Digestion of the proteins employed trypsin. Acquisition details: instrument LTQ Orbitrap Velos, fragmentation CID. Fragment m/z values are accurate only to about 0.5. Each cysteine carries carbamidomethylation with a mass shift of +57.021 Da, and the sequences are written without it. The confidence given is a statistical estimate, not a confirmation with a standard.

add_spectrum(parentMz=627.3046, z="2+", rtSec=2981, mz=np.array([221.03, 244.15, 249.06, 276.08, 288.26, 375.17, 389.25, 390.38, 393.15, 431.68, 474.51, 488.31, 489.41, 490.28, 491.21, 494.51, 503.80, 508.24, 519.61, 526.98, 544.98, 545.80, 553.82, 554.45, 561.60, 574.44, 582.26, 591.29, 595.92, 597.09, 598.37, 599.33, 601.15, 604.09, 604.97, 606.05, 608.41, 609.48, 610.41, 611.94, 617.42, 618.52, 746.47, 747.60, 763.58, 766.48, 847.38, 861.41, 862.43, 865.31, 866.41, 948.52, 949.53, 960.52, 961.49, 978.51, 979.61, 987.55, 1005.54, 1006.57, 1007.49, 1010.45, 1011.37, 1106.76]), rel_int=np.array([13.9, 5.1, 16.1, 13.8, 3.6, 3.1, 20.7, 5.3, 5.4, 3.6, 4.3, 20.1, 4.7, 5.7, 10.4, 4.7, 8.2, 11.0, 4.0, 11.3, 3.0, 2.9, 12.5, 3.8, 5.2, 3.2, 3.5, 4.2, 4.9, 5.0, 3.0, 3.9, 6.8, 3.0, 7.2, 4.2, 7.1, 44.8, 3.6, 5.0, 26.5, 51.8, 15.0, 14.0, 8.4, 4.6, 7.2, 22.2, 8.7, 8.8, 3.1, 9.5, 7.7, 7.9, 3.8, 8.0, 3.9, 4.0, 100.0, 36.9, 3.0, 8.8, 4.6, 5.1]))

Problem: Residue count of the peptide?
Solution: Length: 11 residues.

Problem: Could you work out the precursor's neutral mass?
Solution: 1252.595 Da = 2 × (m/z − 1.00728).

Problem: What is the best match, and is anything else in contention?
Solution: FTGSDEEVITR
Estimated confidence: confident, 99%

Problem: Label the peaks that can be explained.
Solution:
  276.08 y_2 +TR
  389.25 y_3 +I
  488.31 y_4 +V
  617.42 y_5 +E
  746.47 y_6 +E
  861.41 y_7 +D
  948.52 y_8 +S
  1005.54 y_9 +G
  553.82 y_10^2+ +T
  249.06 b_2 +FT
  393.15 b_4 +GS
  508.24 b_5 +D
  865.31 b_8 +EEV
  978.51 b_9 +I
  599.33 y_5-H2O
  987.55 y_9-H2O
  288.26 b_3-H2O
  375.17 b_4-H2O
  490.28 b_5-H2O
  847.38 b_8-H2O
  960.52 b_9-H2O
  221.03 a_2
  618.52 precursor-H2O^2+
  390.38 y_3 M+1
  489.41 y_4 M+1
  862.43 y_7 M+1
  866.41 b_8 M+1
  961.49 b_9-H2O M+1
  979.61 b_9 M+1
  1006.57 y_9 M+1

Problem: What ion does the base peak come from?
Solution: Peak m/z 1005.54 -> y_9: the last 9 residues (GSDEEVITR), charge 1+.

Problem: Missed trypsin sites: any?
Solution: None.